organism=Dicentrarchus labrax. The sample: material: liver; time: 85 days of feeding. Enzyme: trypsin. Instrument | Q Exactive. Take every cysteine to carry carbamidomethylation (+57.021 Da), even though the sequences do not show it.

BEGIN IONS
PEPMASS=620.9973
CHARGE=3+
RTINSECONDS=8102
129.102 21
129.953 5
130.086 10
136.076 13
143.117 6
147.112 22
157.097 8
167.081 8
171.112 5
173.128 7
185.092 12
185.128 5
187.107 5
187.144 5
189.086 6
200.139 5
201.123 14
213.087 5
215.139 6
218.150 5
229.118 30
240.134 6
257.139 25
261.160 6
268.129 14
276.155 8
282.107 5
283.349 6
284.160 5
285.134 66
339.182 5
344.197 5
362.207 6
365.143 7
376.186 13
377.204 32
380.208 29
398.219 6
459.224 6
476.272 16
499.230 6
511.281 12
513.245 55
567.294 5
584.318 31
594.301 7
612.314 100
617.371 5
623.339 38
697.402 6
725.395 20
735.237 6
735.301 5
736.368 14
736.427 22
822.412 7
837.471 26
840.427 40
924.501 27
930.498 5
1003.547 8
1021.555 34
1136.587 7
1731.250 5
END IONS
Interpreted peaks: 147.112 = y1 +K, 276.155 = y2 +E, 377.204 = y3 +T, 476.272 = y4 +V, 623.339 = y5 +F, 736.427 = y6 +L, 837.471 = y7 +T, 924.501 = y8 +S, 1021.555 = y9 +P, 511.281 = y9++, 1136.587 = y10 +D, 285.134 = b2 +HF, 398.219 = b3 +L, 513.245 = b4 +D, 612.314 = b5 +V, 725.395 = b6 +I, 840.427 = b7 +D, 129.102 = y1-H2O, 130.086 = y1-NH3, 1003.547 = y9-H2O, 380.208 = b3-H2O, 594.301 = b5-H2O, 822.412 = b7-H2O, 257.139 = a2, 584.318 = a5, 697.402 = a6, 157.097 = internal PS-CO, 167.081 = internal PS-H2O, 173.128 = internal VT-CO, 185.092 = internal PS, 187.144 = internal TL-CO, 189.086 = internal ST, 201.123 = internal VT, 213.087 = internal DP, 215.139 = internal TL, 229.118 = internal LD, 261.160 = internal FL, 344.197 = internal TLF-H2O, 362.207 = internal TLF, 376.186 = internal FLD
Proposed peptide: HFLDVIDPSTLFVTEK (very high)
Molecular formula: C87H133N19O26
Precursor mass error: +1.7 ppm
Share of listed intensity explained: 84%
Bond coverage: 14 of 15
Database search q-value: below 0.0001
Precursor neutral mass: 1859.970 Da